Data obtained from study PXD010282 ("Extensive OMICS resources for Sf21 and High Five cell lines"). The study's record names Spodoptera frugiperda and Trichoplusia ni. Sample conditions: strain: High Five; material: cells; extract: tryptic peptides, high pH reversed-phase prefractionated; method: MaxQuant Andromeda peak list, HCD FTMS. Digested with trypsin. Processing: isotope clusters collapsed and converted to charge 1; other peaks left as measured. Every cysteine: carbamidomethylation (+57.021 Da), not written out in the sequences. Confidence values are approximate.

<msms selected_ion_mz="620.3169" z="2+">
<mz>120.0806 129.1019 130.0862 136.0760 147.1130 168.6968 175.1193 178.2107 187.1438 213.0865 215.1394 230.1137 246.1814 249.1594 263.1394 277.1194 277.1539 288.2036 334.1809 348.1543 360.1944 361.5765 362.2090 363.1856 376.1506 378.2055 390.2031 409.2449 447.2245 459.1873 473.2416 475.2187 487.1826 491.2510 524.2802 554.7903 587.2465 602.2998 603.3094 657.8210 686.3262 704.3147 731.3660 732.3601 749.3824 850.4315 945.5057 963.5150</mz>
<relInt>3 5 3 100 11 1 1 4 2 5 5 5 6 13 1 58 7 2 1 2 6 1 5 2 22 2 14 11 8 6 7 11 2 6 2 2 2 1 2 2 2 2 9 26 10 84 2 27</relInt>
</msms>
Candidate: (ac)-AYLTQPDYVK
Conf.: 99%
Theoretical neutral mass: 1238.6183 Da; Precursor error: +0.8 ppm; Bonds covered: 6 of 9; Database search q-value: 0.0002
Explained peaks: y1 at 147.1130; y2 at 246.1814; y3 at 409.2449; y6 at 749.3824; y7 at 850.4315; y8 at 963.5150; b2 at 277.1194; b3 at 390.2031; b4 at 491.2510; y1-H2O at 129.1019; y1-NH3 at 130.0862; y5-H2O at 603.3094; y6-H2O at 731.3660; y6-NH3 at 732.3601; y8-H2O at 945.5057; y9-H2O^2 at 554.7903; b4-H2O at 473.2416; a3 at 362.2090; internal LT-CO at 187.1438; internal PD at 213.0865; internal LT at 215.1394; internal TQ at 230.1137; internal YL-CO at 249.1594; internal YV at 263.1394; internal YL at 277.1539; internal YLT-H2O at 360.1944; internal PDY at 376.1506; internal YLT at 378.2055; internal PDYV at 475.2187; immonium Y at 136.0760